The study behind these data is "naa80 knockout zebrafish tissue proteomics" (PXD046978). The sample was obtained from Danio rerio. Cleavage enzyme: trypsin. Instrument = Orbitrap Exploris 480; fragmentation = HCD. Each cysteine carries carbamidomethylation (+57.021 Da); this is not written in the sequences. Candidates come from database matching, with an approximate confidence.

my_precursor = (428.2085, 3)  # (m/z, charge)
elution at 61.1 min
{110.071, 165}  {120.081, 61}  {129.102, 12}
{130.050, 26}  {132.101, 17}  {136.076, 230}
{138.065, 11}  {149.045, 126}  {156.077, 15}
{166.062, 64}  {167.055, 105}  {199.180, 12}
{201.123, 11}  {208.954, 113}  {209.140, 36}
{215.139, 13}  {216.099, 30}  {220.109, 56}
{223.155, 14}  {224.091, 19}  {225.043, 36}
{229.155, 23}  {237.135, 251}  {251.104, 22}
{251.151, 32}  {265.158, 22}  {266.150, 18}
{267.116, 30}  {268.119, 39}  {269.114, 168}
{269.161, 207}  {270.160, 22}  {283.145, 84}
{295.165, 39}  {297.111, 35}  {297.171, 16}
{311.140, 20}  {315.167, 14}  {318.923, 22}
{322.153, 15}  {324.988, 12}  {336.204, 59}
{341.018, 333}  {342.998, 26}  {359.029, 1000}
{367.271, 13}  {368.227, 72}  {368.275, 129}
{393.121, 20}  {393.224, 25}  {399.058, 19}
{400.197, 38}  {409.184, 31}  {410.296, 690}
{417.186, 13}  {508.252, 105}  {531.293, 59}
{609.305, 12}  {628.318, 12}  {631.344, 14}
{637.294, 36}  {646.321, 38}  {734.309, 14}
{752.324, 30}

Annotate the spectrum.
b(2) = 237.135, immonium Y = 136.076, y(2) = 269.161, immonium H = 110.071, b(5) = 508.252, y(3) = 368.227, b(3) = 336.204, y(4) = 531.293, int YVH = 400.197, y(5) = 646.321, b(6) = 637.294, a(2) = 209.140, y(2)-H2O = 251.151, int HVGD = 409.184, b(7) = 752.324, b(4) = 393.224, y(4) 2+ = 266.150, y(1) = 132.101, b(7)-H2O = 734.309

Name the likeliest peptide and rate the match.
VHVGDEDYVHL (near certain)

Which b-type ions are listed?
b2, b3, b4, b5, b6 and b7.